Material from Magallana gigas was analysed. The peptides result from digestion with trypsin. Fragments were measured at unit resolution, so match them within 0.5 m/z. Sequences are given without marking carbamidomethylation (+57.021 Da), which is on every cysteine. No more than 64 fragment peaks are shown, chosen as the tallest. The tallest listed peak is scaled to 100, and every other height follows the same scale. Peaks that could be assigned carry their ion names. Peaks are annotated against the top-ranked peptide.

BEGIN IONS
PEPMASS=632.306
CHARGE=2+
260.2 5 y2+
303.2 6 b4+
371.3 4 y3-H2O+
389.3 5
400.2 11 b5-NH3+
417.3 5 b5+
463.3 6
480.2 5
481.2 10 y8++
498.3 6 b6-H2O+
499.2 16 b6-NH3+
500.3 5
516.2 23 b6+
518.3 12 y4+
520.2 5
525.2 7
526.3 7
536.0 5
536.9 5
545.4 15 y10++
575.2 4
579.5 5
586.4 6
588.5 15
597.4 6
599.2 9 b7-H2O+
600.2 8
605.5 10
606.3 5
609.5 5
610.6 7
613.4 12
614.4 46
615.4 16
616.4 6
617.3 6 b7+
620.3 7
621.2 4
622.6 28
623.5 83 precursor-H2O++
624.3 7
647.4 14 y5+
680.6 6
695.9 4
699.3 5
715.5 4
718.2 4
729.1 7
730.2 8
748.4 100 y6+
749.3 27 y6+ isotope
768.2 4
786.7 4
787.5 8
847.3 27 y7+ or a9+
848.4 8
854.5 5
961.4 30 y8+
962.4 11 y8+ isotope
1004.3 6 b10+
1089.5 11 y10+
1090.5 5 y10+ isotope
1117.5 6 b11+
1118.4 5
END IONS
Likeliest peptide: SSGANVTEEEIK (prob. 99%)
Modifications: none | Chemical formula: C51H86N14O23 | Share of listed intensity explained: 58% | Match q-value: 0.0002 | Residues the ladder does not order: G3-A4